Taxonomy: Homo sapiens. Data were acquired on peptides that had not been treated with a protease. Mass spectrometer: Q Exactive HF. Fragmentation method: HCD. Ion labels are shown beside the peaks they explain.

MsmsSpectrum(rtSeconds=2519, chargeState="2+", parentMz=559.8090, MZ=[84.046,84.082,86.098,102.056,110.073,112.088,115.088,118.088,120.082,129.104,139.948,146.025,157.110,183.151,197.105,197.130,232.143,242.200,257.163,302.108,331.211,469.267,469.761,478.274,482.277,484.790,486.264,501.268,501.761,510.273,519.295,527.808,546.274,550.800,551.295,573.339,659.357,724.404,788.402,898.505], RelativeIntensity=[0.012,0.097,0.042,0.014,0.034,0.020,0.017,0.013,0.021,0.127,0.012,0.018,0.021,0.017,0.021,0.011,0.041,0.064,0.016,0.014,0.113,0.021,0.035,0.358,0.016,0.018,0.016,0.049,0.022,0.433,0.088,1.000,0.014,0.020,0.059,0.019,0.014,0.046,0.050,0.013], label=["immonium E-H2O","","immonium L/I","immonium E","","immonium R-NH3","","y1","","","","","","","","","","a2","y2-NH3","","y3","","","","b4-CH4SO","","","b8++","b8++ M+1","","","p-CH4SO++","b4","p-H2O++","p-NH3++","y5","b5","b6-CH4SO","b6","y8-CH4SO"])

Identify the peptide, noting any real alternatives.
RIM[+15.9949]ELEGRV
Posterior probability: 99%
Other candidates: none found

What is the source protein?
Golgi membrane protein 1 (GOLM1, Q8NBJ4), residues 45 to 53.

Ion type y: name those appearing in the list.
y1, y3 and y5.